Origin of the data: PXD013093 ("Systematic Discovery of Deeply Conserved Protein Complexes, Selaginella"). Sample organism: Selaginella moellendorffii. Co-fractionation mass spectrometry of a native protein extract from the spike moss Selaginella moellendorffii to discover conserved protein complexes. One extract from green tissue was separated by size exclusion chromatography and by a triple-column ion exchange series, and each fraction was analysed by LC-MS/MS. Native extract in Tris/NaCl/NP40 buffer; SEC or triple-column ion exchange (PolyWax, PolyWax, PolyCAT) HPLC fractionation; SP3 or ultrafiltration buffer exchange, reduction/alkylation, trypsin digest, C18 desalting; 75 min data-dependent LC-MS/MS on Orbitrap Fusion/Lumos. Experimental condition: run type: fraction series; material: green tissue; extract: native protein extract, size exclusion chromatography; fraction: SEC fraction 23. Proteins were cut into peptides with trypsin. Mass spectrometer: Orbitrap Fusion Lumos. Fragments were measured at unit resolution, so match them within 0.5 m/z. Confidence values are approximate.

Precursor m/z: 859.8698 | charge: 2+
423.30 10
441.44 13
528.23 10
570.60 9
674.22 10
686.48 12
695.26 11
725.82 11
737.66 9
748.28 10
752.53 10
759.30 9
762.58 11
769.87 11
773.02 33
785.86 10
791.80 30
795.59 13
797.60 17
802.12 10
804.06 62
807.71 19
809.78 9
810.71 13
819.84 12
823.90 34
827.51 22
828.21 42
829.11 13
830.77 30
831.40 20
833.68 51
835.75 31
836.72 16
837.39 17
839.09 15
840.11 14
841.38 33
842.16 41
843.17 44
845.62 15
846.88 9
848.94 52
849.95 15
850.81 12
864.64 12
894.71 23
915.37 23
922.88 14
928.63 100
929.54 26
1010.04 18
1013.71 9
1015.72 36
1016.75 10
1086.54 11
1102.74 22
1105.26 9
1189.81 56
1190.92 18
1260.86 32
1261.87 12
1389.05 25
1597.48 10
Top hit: SSGVGAASSSPSSSM(+15.99)M(+15.99)TR
Conf.: 99%
Mods: oxidation on M15 and oxidation on M16
Error: +0.2 ppm
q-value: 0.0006
Precursor neutral mass: 1717.725 Da
Order not fixed by the main ion series: G3-V4, G5-A6, M16-R18
Fragment matches: 423.30 (y3) | 441.44 (b6-H2O) | 570.60 (y4) | 695.26 (y14^2) | 773.02 (y16^2) | 791.80 (b10) | 831.40 (y7) | 928.63 (y8) | 929.54 (y8+i) | 1015.72 (y9) | 1016.75 (y9+i) | 1102.74 (y10) | 1189.81 (y11) | 1190.92 (y11+i) | 1260.86 (y12) | 1261.87 (y12+i) | 1389.05 (y14)